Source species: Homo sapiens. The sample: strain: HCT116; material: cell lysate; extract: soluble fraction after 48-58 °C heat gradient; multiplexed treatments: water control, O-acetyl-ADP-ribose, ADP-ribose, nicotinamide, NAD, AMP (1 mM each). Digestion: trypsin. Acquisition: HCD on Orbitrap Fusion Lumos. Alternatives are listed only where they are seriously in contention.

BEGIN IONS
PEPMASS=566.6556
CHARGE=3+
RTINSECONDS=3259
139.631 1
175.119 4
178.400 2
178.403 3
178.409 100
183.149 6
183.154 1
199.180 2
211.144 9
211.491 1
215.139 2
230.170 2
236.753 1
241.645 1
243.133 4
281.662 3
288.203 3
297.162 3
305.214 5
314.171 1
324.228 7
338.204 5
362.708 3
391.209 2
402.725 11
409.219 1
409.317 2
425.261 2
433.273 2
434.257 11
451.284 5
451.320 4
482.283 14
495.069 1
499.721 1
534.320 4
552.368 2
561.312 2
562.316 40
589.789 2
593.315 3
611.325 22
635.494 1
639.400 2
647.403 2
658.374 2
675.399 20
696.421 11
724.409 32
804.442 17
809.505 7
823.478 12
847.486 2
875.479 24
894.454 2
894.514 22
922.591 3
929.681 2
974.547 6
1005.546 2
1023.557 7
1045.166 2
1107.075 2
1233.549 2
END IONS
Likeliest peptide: [TMTpro]-EQLEAVLEGHLR (confident)
Modifications: a TMTpro tag on the N-terminus
Molecular formula: C68[13C]7H125N19[15N]2O23
Theoretical neutral mass: 1696.9433 Da
Backbone bonds with an ion: 11 of 11
Protein: Transmembrane protein 94 (TMEM94, Q12767)
Stretches of unproven order: none
Peak assignments:
ion	m/z
b2	562.316
y6	724.409
b5	875.479
y8	894.514
y5	611.325
b3	675.399
b4	804.442
y4	482.283
y7	823.478
b1	434.257
y9	1023.557
b6	974.547
whole tag	305.214
y1	175.119
int. LE	243.133
a2	534.320
y6²⁺	362.708
y5-H2O	593.315
y2	288.203
y5-H2O²⁺	297.162
a3	647.403
b3-NH3	658.374
a5	847.486
y3	425.261
y9-H2O	1005.546
int. LE-CO	215.139
y4²⁺	241.645
int. LEA	314.171